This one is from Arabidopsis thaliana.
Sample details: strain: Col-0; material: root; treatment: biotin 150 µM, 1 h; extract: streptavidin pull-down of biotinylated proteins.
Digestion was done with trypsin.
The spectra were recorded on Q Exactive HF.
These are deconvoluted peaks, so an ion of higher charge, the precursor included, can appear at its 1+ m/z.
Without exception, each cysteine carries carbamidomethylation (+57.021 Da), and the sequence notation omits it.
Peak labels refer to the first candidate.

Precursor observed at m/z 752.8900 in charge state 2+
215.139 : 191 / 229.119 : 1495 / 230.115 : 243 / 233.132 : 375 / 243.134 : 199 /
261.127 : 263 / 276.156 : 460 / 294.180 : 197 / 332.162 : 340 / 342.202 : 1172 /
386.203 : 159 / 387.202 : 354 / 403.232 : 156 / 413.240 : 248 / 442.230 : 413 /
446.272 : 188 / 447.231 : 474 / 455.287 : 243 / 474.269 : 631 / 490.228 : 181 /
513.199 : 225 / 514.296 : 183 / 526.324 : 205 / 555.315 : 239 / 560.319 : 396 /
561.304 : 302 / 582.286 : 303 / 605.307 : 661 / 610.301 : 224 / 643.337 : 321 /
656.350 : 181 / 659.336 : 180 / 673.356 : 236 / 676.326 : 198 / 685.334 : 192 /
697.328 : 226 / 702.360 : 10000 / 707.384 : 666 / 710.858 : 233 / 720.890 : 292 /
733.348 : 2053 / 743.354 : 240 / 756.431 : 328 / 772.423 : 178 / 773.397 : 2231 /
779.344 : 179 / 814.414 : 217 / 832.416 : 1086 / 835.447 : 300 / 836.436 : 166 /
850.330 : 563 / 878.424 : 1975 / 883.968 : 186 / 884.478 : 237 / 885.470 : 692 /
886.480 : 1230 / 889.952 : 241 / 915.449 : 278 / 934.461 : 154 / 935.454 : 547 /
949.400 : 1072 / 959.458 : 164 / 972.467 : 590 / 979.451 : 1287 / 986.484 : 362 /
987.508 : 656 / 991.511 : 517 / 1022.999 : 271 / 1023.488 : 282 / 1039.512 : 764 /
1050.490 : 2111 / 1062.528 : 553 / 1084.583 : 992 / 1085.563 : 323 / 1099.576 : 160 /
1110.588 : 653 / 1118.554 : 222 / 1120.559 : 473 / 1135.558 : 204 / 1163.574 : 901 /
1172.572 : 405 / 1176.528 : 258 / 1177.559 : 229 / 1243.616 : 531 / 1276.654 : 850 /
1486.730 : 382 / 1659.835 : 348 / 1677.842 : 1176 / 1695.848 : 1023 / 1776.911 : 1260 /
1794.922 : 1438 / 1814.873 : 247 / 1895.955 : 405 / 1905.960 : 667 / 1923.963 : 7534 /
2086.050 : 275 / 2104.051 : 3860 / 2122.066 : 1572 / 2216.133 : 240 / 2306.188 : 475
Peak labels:
446.272,y4
561.304,y5 +D
676.326,y6 +D
733.348,y7 +G
832.416,y8 +V
979.451,y9 +M[+15.9949]
490.228,y9++
1050.490,y10 +A
1163.574,y11 +L
582.286,y11++
1276.654,y12 +I
229.119,b2 +VE
342.202,b3 +I
455.287,b4 +L
526.324,b5 +A
673.356,b6 +M[+15.9949]
772.423,b7 +V
915.449,y9-CH4SO
986.484,y10-CH4SO
1099.576,y11-CH4SO
720.890,precursor-CH4SO++
Interpretation: VEILAM[+15.9949]VGDDGITR
P(correct): 0.99
Modifications: oxidation on M6
Molecular formula: C63H109N17O23S
Theoretical neutral mass: 1503.7603 Da
Share of listed intensity explained: 19%
Cleavages seen: 9 of 13
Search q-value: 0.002
Precursor neutral mass: 1503.765 Da